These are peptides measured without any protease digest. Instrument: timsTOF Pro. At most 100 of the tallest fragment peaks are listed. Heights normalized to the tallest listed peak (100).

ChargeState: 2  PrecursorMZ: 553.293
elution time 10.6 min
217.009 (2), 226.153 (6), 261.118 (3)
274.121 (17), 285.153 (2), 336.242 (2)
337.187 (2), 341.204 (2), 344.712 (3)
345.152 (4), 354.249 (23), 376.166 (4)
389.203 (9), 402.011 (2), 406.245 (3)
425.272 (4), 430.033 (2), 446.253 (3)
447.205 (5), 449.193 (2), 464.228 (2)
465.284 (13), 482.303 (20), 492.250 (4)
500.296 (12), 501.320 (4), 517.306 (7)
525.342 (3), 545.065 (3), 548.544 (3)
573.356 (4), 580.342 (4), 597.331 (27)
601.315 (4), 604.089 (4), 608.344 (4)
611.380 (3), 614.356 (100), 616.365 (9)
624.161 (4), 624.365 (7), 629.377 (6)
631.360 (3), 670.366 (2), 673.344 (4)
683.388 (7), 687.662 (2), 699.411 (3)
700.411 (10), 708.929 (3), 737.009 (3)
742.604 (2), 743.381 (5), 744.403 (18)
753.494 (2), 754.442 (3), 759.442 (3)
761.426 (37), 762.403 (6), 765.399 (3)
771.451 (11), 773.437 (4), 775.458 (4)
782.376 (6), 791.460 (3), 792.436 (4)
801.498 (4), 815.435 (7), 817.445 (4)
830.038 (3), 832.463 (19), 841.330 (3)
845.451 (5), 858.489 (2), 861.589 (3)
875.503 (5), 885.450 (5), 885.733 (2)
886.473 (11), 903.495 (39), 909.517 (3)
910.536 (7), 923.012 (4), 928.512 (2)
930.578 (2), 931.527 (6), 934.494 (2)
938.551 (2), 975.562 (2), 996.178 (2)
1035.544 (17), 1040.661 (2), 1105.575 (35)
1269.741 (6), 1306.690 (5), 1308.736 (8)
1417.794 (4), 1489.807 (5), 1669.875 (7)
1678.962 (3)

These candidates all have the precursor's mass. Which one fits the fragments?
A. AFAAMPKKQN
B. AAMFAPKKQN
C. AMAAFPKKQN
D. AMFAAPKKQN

C - AMAAFPKKQN.

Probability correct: 99%
Matched peaks: 261.118 [y2], 274.121 [b3], 354.249 [internal PKK], 482.303 [internal PKKQ], 517.306 [y4], 597.331 [y5-NH3], 614.356 [y5], 744.403 [y6-NH3], 761.426 [y6], 815.435 [y7-NH3], 832.463 [y7], 886.473 [y8-NH3], 903.495 [y8], 1105.575 [parent]